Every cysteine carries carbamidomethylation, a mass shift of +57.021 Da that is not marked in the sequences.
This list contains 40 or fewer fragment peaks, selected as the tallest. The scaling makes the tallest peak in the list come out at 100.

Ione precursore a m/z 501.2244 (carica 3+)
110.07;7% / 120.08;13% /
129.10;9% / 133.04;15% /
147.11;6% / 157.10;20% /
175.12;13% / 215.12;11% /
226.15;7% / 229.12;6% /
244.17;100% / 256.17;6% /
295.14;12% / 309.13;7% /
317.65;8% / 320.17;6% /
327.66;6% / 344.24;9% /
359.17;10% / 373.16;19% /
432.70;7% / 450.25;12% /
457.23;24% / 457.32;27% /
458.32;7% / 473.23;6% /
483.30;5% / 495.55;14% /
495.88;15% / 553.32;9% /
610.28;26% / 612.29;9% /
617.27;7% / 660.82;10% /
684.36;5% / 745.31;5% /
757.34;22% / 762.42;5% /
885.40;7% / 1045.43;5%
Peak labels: 175.12 = y1 | 450.25 = y3 | 610.28 = y4 | 757.34 = y5 | 885.40 = y6 | 1045.43 = y7 | 320.17 = b2 | 457.23 = b3 | 229.12 = b3++ | 309.13 = b4++ | 745.31 = b5 | 373.16 = b5++ | 495.55 = precursor-NH3+++ | 110.07 = imm H | 120.08 = imm F | 133.04 = imm C(cam) | 495.88 = precursor-NH3+++ isotope
Possible identities:
* RYHCQFCFQR, probability 0.99
Modified residues: only the fixed ones; Theoretical neutral mass: 1500.6503 Da; Protein match: Zinc finger and BTB domain-containing protein 38 (ZBTB38, Q8NAP3); Residues: 1093-1102; Residues whose order the peaks leave open: R1-Y2, F8-Q9

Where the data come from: Organism(s): Homo sapiens. The sample: strain: U2OS; treatment: untreated; time: 0 h; extract: His10-SUMO-2 conjugate purification (denaturing). Protein cleavage by trypsin. Fragmentation type: HCD.